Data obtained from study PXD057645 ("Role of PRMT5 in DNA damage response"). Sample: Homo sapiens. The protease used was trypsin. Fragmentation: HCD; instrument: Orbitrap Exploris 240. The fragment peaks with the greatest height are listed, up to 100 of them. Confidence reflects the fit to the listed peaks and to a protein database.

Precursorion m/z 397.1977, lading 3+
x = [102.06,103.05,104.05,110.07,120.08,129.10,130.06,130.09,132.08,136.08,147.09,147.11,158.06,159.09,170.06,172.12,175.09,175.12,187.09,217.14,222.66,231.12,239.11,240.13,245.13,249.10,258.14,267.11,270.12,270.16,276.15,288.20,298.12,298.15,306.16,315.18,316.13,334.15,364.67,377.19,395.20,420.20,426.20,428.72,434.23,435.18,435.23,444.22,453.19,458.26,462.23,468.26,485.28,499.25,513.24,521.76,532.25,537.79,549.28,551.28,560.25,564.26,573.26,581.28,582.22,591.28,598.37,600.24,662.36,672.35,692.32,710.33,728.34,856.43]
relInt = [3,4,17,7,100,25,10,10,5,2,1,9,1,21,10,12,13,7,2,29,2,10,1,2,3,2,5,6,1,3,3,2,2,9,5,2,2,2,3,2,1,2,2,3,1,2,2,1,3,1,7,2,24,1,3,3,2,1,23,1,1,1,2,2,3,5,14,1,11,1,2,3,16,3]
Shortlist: {"FWKHEWEK": "high, 99%"}
Mods: none
Elemental formula: C59H76N14O13
Calculated monoisotopic mass: 1188.5716 Da
From protein: Ribonuclease T2 (RNASET2, O00584)
Taxon: Homo sapiens
Order not fixed by the main ion series: none
Fragment matches: imm E 102.06, imm H 110.07, imm F 120.08, y1-H2O 129.10, y1-NH3 130.09, y1 147.11, imm W 159.09, HE-CO internal 239.11, HE-H2O internal 249.10, y2-H2O 258.14, HE internal 267.11, y2 276.15, EW-H2O internal 298.12, a2 306.16, WK internal 315.18, EW internal 316.13, b2 334.15, y5++ 364.67, KHE-H2O internal 377.19, KHE internal 395.20, y6-NH3++ 420.20, y6++ 428.72, HEW-H2O internal 435.18, y3-H2O 444.22, HEW internal 453.19, y3 462.23, y7++ 521.76, y4-H2O 573.26, y4 591.28, y5-H2O 710.33, y5 728.34, y6 856.43